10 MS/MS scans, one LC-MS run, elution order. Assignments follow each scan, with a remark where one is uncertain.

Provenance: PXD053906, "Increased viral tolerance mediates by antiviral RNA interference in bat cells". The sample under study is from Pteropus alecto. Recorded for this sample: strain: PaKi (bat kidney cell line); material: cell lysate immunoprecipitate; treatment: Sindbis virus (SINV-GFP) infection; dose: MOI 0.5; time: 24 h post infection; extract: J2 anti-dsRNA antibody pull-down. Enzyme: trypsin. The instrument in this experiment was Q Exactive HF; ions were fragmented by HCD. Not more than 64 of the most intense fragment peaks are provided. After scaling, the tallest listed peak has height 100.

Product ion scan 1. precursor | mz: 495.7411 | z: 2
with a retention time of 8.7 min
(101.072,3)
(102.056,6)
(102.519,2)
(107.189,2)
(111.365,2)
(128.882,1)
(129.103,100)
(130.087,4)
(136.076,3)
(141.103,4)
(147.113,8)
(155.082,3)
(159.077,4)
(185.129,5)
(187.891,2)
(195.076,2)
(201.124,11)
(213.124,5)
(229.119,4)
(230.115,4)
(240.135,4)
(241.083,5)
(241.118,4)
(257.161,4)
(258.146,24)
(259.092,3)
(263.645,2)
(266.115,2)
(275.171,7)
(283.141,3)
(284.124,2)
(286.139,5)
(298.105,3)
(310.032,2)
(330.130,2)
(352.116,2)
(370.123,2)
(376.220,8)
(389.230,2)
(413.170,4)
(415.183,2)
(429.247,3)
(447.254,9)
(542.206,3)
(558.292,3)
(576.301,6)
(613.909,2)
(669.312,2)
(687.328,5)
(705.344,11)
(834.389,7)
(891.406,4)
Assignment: (+57.02)-VEEEATQK
Assignment confidence: 65%
Could also be: VE(+57.02)EEATQK 5%; anything else 30%
The doubt is over which residue is modified.
Assigned peaks (top candidate):
(101.072,3) Q immonium
(102.056,6) E immonium
(102.519,2) ?
(107.189,2) ?
(111.365,2) ?
(128.882,1) ?
(129.103,100) a1+
(130.087,4) y1-NH3+
(136.076,3) ?
(141.103,4) ?
(147.113,8) y1+
(155.082,3) ?
(159.077,4) ?
(185.129,5) ?
(187.891,2) ?
(195.076,2) ?
(201.124,11) ?
(213.124,5) ?
(229.119,4) ?
(230.115,4) internal-TQ
(240.135,4) ?
(241.083,5) internal-EE-H2O
(241.118,4) ?
(257.161,4) y2-H2O+
(258.146,24) a2+
(259.092,3) internal-EE
(263.645,2) ?
(266.115,2) ?
(275.171,7) y2+
(283.141,3) ?
(284.124,2) ?
(286.139,5) b2+
(298.105,3) ?
(310.032,2) ?
(330.130,2) internal-EEA
(352.116,2) ?
(370.123,2) ?
(376.220,8) y3+
(389.230,2) ?
(413.170,4) ?
(415.183,2) b3+
(429.247,3) y4-H2O+
(447.254,9) y4+
(542.206,3) ?
(558.292,3) y5-H2O+
(576.301,6) y5+
(613.909,2) ?
(669.312,2) ?
(687.328,5) y6-H2O+
(705.344,11) y6+
(834.389,7) y7+
(891.406,4) ?

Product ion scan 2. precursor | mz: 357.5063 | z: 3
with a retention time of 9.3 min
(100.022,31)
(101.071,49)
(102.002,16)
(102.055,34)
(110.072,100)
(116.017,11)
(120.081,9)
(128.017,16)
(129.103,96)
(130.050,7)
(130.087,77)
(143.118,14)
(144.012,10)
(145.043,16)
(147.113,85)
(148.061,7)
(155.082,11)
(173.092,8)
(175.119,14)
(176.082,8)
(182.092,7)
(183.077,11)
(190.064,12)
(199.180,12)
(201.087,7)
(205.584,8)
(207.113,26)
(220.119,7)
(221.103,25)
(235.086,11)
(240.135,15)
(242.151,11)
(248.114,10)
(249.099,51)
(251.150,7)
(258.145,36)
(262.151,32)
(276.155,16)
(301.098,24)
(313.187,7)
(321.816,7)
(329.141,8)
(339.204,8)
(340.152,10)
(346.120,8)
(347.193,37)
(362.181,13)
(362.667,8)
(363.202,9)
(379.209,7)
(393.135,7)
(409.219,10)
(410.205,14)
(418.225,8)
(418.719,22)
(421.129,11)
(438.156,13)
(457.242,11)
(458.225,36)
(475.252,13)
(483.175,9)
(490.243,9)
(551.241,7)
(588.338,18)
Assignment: (+57.02)-C(+57.02)QHLQAEK
Assignment confidence: 70%
Could also be: anything else 30%
Assigned peaks:
(100.022,31) ?
(101.071,49) Q immonium
(102.002,16) ?
(102.055,34) E immonium
(110.072,100) H immonium
(116.017,11) ?
(120.081,9) ?
(128.017,16) ?
(129.103,96) y1-H2O+
(130.050,7) ?
(130.087,77) y1-NH3+
(143.118,14) ?
(144.012,10) ?
(145.043,16) ?
(147.113,85) y1+
(148.061,7) ?
(155.082,11) ?
(173.092,8) internal-AE-CO
(175.119,14) ?
(176.082,8) ?
(182.092,7) ?
(183.077,11) internal-AE-H2O
(190.064,12) a1+
(199.180,12) ?
(201.087,7) internal-AE
(205.584,8) ?
(207.113,26) ?
(220.119,7) ?
(221.103,25) ?
(235.086,11) ?
(240.135,15) ?
(242.151,11) internal-LQ
(248.114,10) ?
(249.099,51) ?
(251.150,7) internal-HL
(258.145,36) y2-H2O+
(262.151,32) ?
(276.155,16) y2+
(301.098,24) ?
(313.187,7) internal-LQA
(321.816,7) ?
(329.141,8) ?
(339.204,8) ?
(340.152,10) ?
(346.120,8) b2+
(347.193,37) y3+
(362.181,13) ?
(362.667,8) b5++
(363.202,9) y6++
(379.209,7) internal-QHL
(393.135,7) ?
(409.219,10) ?
(410.205,14) ?
(418.225,8) y7-H2O++
(418.719,22) y7-NH3++
(421.129,11) ?
(438.156,13) ?
(457.242,11) y4-H2O+
(458.225,36) y4-NH3+
(475.252,13) y4+
(483.175,9) b3+
(490.243,9) ?
(551.241,7) ?
(588.338,18) y5+

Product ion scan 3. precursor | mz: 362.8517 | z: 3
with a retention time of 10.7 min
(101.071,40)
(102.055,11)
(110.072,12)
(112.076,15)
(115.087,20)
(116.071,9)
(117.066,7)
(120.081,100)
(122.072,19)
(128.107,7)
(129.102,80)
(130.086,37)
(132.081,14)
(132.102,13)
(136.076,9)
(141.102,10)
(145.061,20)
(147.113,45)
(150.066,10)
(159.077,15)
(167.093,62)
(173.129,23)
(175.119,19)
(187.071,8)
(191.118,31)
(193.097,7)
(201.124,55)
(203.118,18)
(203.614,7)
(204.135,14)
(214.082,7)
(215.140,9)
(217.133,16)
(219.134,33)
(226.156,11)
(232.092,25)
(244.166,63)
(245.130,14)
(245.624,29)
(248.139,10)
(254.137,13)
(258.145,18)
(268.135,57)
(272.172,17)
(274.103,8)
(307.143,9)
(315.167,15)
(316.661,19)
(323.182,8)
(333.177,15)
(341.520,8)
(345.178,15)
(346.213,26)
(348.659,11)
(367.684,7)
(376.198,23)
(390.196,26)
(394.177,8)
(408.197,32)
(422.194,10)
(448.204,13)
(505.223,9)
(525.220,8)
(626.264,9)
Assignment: H(+57.02)KEM(+15.99)PFPK
Assignment confidence: 20%
Could also be: (+57.02)-HKEM(+15.99)PFPK 15%; HK(+57.02)EM(+15.99)PFPK 10%; anything else 55%
The doubt is over which residue is modified.
Assigned peaks (top candidate):
(101.071,40) ?
(102.055,11) E immonium
(110.072,12) H immonium
(112.076,15) ?
(115.087,20) ?
(116.071,9) ?
(117.066,7) ?
(120.081,100) F immonium
(122.072,19) ?
(128.107,7) ?
(129.102,80) y1-H2O+
(130.086,37) y1-NH3+
(132.081,14) ?
(132.102,13) ?
(136.076,9) ?
(141.102,10) ?
(145.061,20) ?
(147.113,45) y1+
(150.066,10) ?
(159.077,15) ?
(167.093,62) a1+
(173.129,23) ?
(175.119,19) ?
(187.071,8) ?
(191.118,31) ?
(193.097,7) ?
(201.124,55) ?
(203.118,18) ?
(203.614,7) ?
(204.135,14) ?
(214.082,7) ?
(215.140,9) ?
(217.133,16) ?
(219.134,33) ?
(226.156,11) y2-H2O+
(232.092,25) ?
(244.166,63) y2+
(245.130,14) ?
(245.624,29) ?
(248.139,10) ?
(254.137,13) ?
(258.145,18) ?
(268.135,57) ?
(272.172,17) ?
(274.103,8) ?
(307.143,9) ?
(315.167,15) ?
(316.661,19) ?
(323.182,8) b2+
(333.177,15) ?
(341.520,8) precursor-CH4SO+++
(345.178,15) ?
(346.213,26) ?
(348.659,11) b5++
(367.684,7) ?
(376.198,23) ?
(390.196,26) ?
(394.177,8) ?
(408.197,32) ?
(422.194,10) b6++
(448.204,13) ?
(505.223,9) ?
(525.220,8) ?
(626.264,9) ?

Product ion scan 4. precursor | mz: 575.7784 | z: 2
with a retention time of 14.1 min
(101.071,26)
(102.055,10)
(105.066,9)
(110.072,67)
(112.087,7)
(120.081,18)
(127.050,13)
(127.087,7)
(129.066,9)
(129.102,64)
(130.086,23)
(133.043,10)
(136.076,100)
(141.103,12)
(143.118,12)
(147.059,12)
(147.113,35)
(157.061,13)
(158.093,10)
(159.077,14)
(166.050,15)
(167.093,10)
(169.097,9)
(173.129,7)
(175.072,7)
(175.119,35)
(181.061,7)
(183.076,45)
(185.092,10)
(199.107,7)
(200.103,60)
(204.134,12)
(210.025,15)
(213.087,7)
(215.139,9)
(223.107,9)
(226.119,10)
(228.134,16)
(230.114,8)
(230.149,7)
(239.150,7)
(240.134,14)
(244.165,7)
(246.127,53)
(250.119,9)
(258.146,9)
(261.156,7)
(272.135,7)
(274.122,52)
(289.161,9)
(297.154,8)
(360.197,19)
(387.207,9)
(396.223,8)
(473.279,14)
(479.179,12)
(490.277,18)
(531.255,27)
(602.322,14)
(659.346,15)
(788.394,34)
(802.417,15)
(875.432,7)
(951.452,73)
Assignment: AQYEE(+57.02)IANR
Assignment confidence: 50%
Could also be: AQYE(+57.02)EIANR 25%; anything else 25%
The doubt is over which residue is modified.
Assigned peaks (top candidate):
(101.071,26) Q immonium
(102.055,10) E immonium
(105.066,9) ?
(110.072,67) ?
(112.087,7) R-NH3 immonium
(120.081,18) ?
(127.050,13) ?
(127.087,7) ?
(129.066,9) ?
(129.102,64) ?
(130.086,23) ?
(133.043,10) ?
(136.076,100) Y immonium
(141.103,12) ?
(143.118,12) ?
(147.059,12) ?
(147.113,35) ?
(157.061,13) ?
(158.093,10) y1-NH3+
(159.077,14) ?
(166.050,15) ?
(167.093,10) ?
(169.097,9) ?
(173.129,7) ?
(175.072,7) ?
(175.119,35) y1+
(181.061,7) ?
(183.076,45) b2-NH3+
(185.092,10) ?
(199.107,7) ?
(200.103,60) b2+
(204.134,12) ?
(210.025,15) ?
(213.087,7) ?
(215.139,9) ?
(223.107,9) ?
(226.119,10) ?
(228.134,16) ?
(230.114,8) ?
(230.149,7) ?
(239.150,7) ?
(240.134,14) ?
(244.165,7) ?
(246.127,53) ?
(250.119,9) ?
(258.146,9) ?
(261.156,7) ?
(272.135,7) y2-NH3+
(274.122,52) ?
(289.161,9) y2+
(297.154,8) ?
(360.197,19) y3+
(387.207,9) ?
(396.223,8) ?
(473.279,14) y4+
(479.179,12) internal-YEE(+57.02)
(490.277,18) ?
(531.255,27) y8-H2O++
(602.322,14) ?
(659.346,15) y5+
(788.394,34) y6+
(802.417,15) ?
(875.432,7) ?
(951.452,73) y7+

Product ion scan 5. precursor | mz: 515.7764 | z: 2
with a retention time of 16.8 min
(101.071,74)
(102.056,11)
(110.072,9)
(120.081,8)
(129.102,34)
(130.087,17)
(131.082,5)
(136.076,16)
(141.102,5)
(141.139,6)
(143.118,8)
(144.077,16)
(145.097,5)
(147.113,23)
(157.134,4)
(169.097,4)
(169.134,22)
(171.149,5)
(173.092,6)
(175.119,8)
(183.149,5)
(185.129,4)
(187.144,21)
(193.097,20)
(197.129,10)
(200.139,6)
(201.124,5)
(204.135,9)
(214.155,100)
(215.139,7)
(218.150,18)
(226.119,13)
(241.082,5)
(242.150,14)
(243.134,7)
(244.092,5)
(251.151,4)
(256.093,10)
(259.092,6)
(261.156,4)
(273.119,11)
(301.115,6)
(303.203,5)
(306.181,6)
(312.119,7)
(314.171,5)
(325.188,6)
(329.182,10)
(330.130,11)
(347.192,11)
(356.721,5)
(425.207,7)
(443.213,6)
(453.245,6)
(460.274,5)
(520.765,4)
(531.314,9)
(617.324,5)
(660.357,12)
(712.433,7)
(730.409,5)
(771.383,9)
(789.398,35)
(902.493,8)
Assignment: (+57.02)-ALEEALEAK
Assignment confidence: 70%
Could also be: anything else 30%
Assigned peaks:
(101.071,74) a1+
(102.056,11) E immonium
(110.072,9) ?
(120.081,8) ?
(129.102,34) y1-H2O+
(130.087,17) y1-NH3+
(131.082,5) ?
(136.076,16) ?
(141.102,5) ?
(141.139,6) ?
(143.118,8) ?
(144.077,16) ?
(145.097,5) ?
(147.113,23) y1+
(157.134,4) internal-AL-CO
(169.097,4) ?
(169.134,22) ?
(171.149,5) ?
(173.092,6) ?
(175.119,8) ?
(183.149,5) ?
(185.129,4) internal-AL
(187.144,21) ?
(193.097,20) ?
(197.129,10) ?
(200.139,6) y2-H2O+
(201.124,5) y2-NH3+
(204.135,9) ?
(214.155,100) a2+
(215.139,7) internal-LE-CO
(218.150,18) y2+
(226.119,13) ?
(241.082,5) internal-EE-H2O
(242.150,14) b2+
(243.134,7) internal-LE
(244.092,5) ?
(251.151,4) ?
(256.093,10) ?
(259.092,6) internal-EE
(261.156,4) ?
(273.119,11) ?
(301.115,6) ?
(303.203,5) ?
(306.181,6) ?
(312.119,7) internal-EEA-H2O
(314.171,5) internal-EAL
(325.188,6) ?
(329.182,10) y3-H2O+
(330.130,11) internal-EEA
(347.192,11) y3+
(356.721,5) ?
(425.207,7) ?
(443.213,6) internal-LEEA
(453.245,6) ?
(460.274,5) y4+
(520.765,4) ?
(531.314,9) y5+
(617.324,5) ?
(660.357,12) y6+
(712.433,7) ?
(730.409,5) ?
(771.383,9) y7-H2O+
(789.398,35) y7+
(902.493,8) ?

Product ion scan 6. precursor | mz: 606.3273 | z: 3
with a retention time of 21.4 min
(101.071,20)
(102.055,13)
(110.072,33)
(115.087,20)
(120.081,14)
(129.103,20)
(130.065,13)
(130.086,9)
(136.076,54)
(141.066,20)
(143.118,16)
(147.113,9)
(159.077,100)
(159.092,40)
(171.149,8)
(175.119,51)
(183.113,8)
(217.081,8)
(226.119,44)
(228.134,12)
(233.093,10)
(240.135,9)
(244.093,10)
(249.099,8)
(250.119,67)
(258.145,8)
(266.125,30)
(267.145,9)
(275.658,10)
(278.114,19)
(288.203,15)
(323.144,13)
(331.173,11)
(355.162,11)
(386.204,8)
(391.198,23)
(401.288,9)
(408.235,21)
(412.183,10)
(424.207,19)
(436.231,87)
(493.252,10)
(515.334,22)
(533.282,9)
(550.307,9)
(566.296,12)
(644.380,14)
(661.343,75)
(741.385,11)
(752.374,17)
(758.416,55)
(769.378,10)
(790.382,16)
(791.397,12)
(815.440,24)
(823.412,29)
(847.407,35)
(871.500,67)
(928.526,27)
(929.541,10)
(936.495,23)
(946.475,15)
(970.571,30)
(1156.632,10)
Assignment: HQGLPQE(+57.02)VLNENLLR
Assignment confidence: 75%
Could also be: anything else 25%
Assigned peaks:
(101.071,20) Q immonium
(102.055,13) E immonium
(110.072,33) H immonium
(115.087,20) ?
(120.081,14) ?
(129.103,20) ?
(130.065,13) ?
(130.086,9) ?
(136.076,54) ?
(141.066,20) ?
(143.118,16) ?
(147.113,9) ?
(159.077,100) ?
(159.092,40) ?
(171.149,8) ?
(175.119,51) y1+
(183.113,8) ?
(217.081,8) ?
(226.119,44) internal-PQ
(228.134,12) internal-LN
(233.093,10) ?
(240.135,9) ?
(244.093,10) internal-NE
(249.099,8) b2-NH3+
(250.119,67) ?
(258.145,8) ?
(266.125,30) b2+
(267.145,9) b5++
(275.658,10) ?
(278.114,19) ?
(288.203,15) y2+
(323.144,13) b3+
(331.173,11) b6++
(355.162,11) ?
(386.204,8) ?
(391.198,23) ?
(401.288,9) y3+
(408.235,21) a4+
(412.183,10) internal-PQE(+57.02)
(424.207,19) b7++
(436.231,87) b4+
(493.252,10) ?
(515.334,22) y4+
(533.282,9) b5+
(550.307,9) ?
(566.296,12) ?
(644.380,14) y5+
(661.343,75) b6+
(741.385,11) y6-NH3+
(752.374,17) ?
(758.416,55) y6+
(769.378,10) ?
(790.382,16) ?
(791.397,12) ?
(815.440,24) ?
(823.412,29) ?
(847.407,35) b7+
(871.500,67) y7+
(928.526,27) ?
(929.541,10) ?
(936.495,23) ?
(946.475,15) b8+
(970.571,30) y8+
(1156.632,10) y9+

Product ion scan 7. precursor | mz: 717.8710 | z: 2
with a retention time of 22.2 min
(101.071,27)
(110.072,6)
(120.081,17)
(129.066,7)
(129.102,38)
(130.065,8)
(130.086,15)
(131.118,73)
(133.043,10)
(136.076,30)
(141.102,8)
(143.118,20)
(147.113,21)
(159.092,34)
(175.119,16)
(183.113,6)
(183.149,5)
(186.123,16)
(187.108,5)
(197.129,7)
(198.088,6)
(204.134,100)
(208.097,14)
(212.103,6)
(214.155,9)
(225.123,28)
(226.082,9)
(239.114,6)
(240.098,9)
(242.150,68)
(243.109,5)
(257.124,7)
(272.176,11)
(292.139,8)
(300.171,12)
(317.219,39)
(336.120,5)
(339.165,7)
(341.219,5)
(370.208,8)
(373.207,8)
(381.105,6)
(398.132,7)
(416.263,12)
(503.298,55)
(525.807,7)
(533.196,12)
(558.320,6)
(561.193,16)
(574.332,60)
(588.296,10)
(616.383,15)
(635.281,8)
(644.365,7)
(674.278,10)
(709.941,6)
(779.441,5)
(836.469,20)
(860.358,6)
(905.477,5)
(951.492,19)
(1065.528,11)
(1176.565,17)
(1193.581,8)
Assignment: LQQNN(+0.98)GYIWIGK
Assignment confidence: 99%
Assigned peaks:
(101.071,27) Q immonium
(110.072,6) ?
(120.081,17) ?
(129.066,7) ?
(129.102,38) y1-H2O+
(130.065,8) ?
(130.086,15) y1-NH3+
(131.118,73) ?
(133.043,10) ?
(136.076,30) Y immonium
(141.102,8) ?
(143.118,20) ?
(147.113,21) y1+
(159.092,34) W immonium
(175.119,16) ?
(183.113,6) ?
(183.149,5) ?
(186.123,16) y2-H2O+
(187.108,5) y2-NH3+
(197.129,7) ?
(198.088,6) ?
(204.134,100) y2+
(208.097,14) ?
(212.103,6) ?
(214.155,9) a2+
(225.123,28) b2-NH3+
(226.082,9) ?
(239.114,6) ?
(240.098,9) ?
(242.150,68) b2+
(243.109,5) internal-QN
(257.124,7) internal-QQ
(272.176,11) internal-IW-CO
(292.139,8) ?
(300.171,12) internal-IW
(317.219,39) y3+
(336.120,5) internal-N(+0.98)GY
(339.165,7) ?
(341.219,5) ?
(370.208,8) b3+
(373.207,8) ?
(381.105,6) ?
(398.132,7) ?
(416.263,12) ?
(503.298,55) y4+
(525.807,7) ?
(533.196,12) ?
(558.320,6) ?
(561.193,16) ?
(574.332,60) ?
(588.296,10) ?
(616.383,15) y5+
(635.281,8) ?
(644.365,7) ?
(674.278,10) ?
(709.941,6) ?
(779.441,5) y6+
(836.469,20) y7+
(860.358,6) ?
(905.477,5) ?
(951.492,19) y8+
(1065.528,11) y9+
(1176.565,17) y10-NH3+
(1193.581,8) y10+

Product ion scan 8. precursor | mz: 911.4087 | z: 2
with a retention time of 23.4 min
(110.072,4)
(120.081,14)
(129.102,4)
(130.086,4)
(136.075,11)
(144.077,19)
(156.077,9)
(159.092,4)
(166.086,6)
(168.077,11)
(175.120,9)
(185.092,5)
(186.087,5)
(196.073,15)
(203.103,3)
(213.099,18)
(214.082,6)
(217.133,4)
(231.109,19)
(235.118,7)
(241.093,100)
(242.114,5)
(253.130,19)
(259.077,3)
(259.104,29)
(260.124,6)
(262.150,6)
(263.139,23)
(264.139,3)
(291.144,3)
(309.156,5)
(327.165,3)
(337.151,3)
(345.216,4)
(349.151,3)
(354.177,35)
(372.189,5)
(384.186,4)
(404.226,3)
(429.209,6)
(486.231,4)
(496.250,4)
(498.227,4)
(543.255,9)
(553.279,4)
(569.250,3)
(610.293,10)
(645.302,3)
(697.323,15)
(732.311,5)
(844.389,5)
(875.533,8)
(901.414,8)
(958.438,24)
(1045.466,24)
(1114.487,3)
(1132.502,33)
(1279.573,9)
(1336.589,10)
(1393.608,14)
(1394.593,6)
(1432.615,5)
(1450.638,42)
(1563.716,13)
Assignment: (+57.02)-GSGIGGFSSGGGFSGGSFSR
Assignment confidence: 75%
Could also be: anything else 25%
Assigned peaks:
(110.072,4) ?
(120.081,14) F immonium
(129.102,4) ?
(130.086,4) ?
(136.075,11) ?
(144.077,19) ?
(156.077,9) ?
(159.092,4) ?
(166.086,6) ?
(168.077,11) ?
(175.120,9) y1+
(185.092,5) ?
(186.087,5) ?
(196.073,15) ?
(203.103,3) ?
(213.099,18) ?
(214.082,6) ?
(217.133,4) ?
(231.109,19) a3+
(235.118,7) ?
(241.093,100) b3-H2O+
(242.114,5) ?
(253.130,19) ?
(259.077,3) ?
(259.104,29) b3+
(260.124,6) ?
(262.150,6) y2+
(263.139,23) ?
(264.139,3) ?
(291.144,3) ?
(309.156,5) ?
(327.165,3) ?
(337.151,3) ?
(345.216,4) ?
(349.151,3) internal-GGFS
(354.177,35) b4-H2O+
(372.189,5) b4+
(384.186,4) ?
(404.226,3) ?
(429.209,6) b5+
(486.231,4) b6+
(496.250,4) y4+
(498.227,4) ?
(543.255,9) ?
(553.279,4) y5+
(569.250,3) ?
(610.293,10) y6+
(645.302,3) ?
(697.323,15) y7+
(732.311,5) ?
(844.389,5) y8+
(875.533,8) ?
(901.414,8) y9+
(958.438,24) y10+
(1045.466,24) ?
(1114.487,3) ?
(1132.502,33) ?
(1279.573,9) ?
(1336.589,10) y14+
(1393.608,14) y15+
(1394.593,6) ?
(1432.615,5) y16-H2O+
(1450.638,42) y16+
(1563.716,13) y17+

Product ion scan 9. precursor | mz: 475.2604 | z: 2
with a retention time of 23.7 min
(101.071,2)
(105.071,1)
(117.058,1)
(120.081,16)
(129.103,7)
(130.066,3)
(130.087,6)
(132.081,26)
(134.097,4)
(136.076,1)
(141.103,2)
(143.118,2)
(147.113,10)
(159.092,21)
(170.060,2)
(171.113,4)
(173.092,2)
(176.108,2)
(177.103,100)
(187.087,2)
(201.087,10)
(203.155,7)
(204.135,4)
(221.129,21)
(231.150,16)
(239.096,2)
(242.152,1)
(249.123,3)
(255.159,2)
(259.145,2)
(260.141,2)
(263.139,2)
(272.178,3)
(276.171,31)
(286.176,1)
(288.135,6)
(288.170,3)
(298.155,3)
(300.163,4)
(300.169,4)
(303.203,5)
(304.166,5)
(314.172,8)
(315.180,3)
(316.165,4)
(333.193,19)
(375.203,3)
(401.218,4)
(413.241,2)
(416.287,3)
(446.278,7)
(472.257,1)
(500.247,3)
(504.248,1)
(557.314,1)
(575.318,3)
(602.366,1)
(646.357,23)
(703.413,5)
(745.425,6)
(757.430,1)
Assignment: (+57.02)-FVAELWK
Assignment confidence: 90%
Assigned peaks:
(101.071,2) ?
(105.071,1) ?
(117.058,1) ?
(120.081,16) F immonium
(129.103,7) y1-H2O+
(130.066,3) ?
(130.087,6) y1-NH3+
(132.081,26) ?
(134.097,4) ?
(136.076,1) ?
(141.103,2) ?
(143.118,2) internal-VA-CO
(147.113,10) y1+
(159.092,21) W immonium
(170.060,2) ?
(171.113,4) internal-VA
(173.092,2) internal-AE-CO
(176.108,2) ?
(177.103,100) a1+
(187.087,2) ?
(201.087,10) internal-AE
(203.155,7) ?
(204.135,4) ?
(221.129,21) ?
(231.150,16) ?
(239.096,2) ?
(242.152,1) ?
(249.123,3) ?
(255.159,2) ?
(259.145,2) ?
(260.141,2) ?
(263.139,2) ?
(272.178,3) internal-LW-CO
(276.171,31) a2+
(286.176,1) ?
(288.135,6) ?
(288.170,3) ?
(298.155,3) ?
(300.163,4) ?
(300.169,4) internal-LW
(303.203,5) ?
(304.166,5) b2+
(314.172,8) internal-AEL
(315.180,3) y2-H2O+
(316.165,4) y2-NH3+
(333.193,19) y2+
(375.203,3) b3+
(401.218,4) ?
(413.241,2) internal-VAEL
(416.287,3) ?
(446.278,7) y3+
(472.257,1) ?
(500.247,3) internal-AELW
(504.248,1) b4+
(557.314,1) y4-H2O+
(575.318,3) y4+
(602.366,1) ?
(646.357,23) y5+
(703.413,5) ?
(745.425,6) y6+
(757.430,1) ?

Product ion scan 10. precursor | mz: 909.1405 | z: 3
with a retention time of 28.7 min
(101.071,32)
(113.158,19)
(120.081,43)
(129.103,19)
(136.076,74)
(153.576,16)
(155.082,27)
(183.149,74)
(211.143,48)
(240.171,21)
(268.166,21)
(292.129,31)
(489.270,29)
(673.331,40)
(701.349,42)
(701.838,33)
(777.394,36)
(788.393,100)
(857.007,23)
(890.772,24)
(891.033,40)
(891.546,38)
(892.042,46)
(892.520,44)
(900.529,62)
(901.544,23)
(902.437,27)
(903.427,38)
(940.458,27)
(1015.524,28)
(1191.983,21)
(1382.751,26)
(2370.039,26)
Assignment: FPQYLQYLYQGPIVLNPW(+15.99)DQVK
Assignment confidence: 30%
Could also be: FPQYLQYLYQGPIVLNP(+15.99)WDQVK 5%; anything else 65%
The doubt is over which residue is modified.
Assigned peaks (top candidate):
(101.071,32) Q immonium
(113.158,19) ?
(120.081,43) F immonium
(129.103,19) y1-H2O+
(136.076,74) Y immonium
(153.576,16) ?
(155.082,27) ?
(183.149,74) ?
(211.143,48) ?
(240.171,21) ?
(268.166,21) internal-GPI
(292.129,31) ?
(489.270,29) y4+
(673.331,40) y5-H2O+
(701.349,42) ?
(701.838,33) ?
(777.394,36) b6+
(788.393,100) y6+
(857.007,23) ?
(890.772,24) ?
(891.033,40) ?
(891.546,38) ?
(892.042,46) ?
(892.520,44) ?
(900.529,62) ?
(901.544,23) ?
(902.437,27) y7+
(903.427,38) ?
(940.458,27) b7+
(1015.524,28) y8+
(1191.983,21) ?
(1382.751,26) ?
(2370.039,26) ?